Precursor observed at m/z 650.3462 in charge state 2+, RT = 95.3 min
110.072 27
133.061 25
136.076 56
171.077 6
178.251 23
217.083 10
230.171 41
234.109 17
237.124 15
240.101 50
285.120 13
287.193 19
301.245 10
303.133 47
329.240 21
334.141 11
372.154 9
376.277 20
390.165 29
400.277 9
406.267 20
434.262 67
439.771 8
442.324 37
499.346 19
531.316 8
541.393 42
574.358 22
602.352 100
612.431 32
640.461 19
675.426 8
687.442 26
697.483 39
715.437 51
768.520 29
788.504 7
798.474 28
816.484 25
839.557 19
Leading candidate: (tmt)-GFPAITYSTN
P(correct): 99%
Molecular formula: C57[13C]4H91N12[15N]O18; Error: +5.3 ppm; Intensity explained: 53%; Cleavages seen: 8 of 9; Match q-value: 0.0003; From protein: Extracellular solute-binding protein family 5 (Dhaf_3016, B8FZX8); Protein positions: 388-397; Neutral mass: 1298.678 Da; Peptide ends: one end was not made by the enzyme; Order not shown by the fragments: Y7-S8
Peak identities:
602.352: b4
434.262: b2
136.076: immonium Y
715.437: b5
303.133: y3-H2O
230.171: cleaved tag
798.474: b6-H2O
687.442: a5
133.061: y1
816.484: b6
574.358: a4
406.267: a2
287.193: b1
234.109: y2
217.083: y2-NH3
531.316: b3

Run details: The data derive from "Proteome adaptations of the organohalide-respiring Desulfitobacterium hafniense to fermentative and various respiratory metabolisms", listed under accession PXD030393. Organism: Desulfitobacterium hafniense DCB-2. Conditions of this sample: strain: DCB-2; material: cells; extract: OFF-Gel peptide fraction; fraction: 05. Digest: trypsin. Instrument used: Orbitrap Fusion Lumos. Fragmentation used: HCD.